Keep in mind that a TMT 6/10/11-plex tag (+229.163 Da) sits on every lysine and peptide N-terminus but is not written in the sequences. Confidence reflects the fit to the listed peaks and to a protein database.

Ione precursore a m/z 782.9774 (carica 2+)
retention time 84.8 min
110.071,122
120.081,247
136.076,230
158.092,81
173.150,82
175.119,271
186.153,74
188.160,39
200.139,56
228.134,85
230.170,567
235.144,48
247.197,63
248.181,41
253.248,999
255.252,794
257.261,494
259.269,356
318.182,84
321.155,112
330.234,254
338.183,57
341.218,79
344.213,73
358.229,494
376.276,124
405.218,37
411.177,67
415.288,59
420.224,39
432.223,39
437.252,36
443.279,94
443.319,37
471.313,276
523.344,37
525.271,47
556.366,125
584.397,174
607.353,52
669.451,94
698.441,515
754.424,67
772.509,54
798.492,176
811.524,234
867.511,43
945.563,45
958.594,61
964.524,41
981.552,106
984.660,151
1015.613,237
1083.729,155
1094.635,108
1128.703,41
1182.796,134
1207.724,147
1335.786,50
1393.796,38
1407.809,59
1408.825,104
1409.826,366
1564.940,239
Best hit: QLLNIFGIVYR - very high, 99%
PTMs: only the fixed ones
Molecular formula: C72[13C]4H122N17[15N]O17
Calculated monoisotopic mass: 1563.9340 Da
Precursor error: +4.0 ppm
Share of listed intensity explained: 48%
Bond coverage: 10 of 10
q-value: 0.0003
Source protein: Alpha-1,4 glucan phosphorylase (KIW84_011729, A0A9D5BFS4)
Protein's organism: Pisum sativum
Annotated peaks:
175.119: y1
338.183: y2
437.252: y3
607.353: y5
754.424: y6
867.511: y7
981.552: y8
1094.635: y9
1207.724: y10
358.229: b1
471.313: b2
584.397: b3
698.441: b4
811.524: b5
958.594: b6
1015.613: b7
1128.703: b8
158.092: y1-NH3
321.155: y2-NH3
420.224: y3-NH3
964.524: y8-NH3
330.234: a1
443.319: a2
1564.940: prec
318.182: IFG internal
341.218: LLN internal
432.223: NIFG internal
120.081: Imm-F
136.076: Imm-Y
230.170: cleaved tag

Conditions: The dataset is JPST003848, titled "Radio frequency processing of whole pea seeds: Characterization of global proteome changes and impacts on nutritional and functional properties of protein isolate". Taxonomy: Lathyrus oleraceus subsp. oleraceus. Sample details: material: seed protein isolate. Proteins were cut into peptides with trypsin. Analysis was carried out on Q Exactive.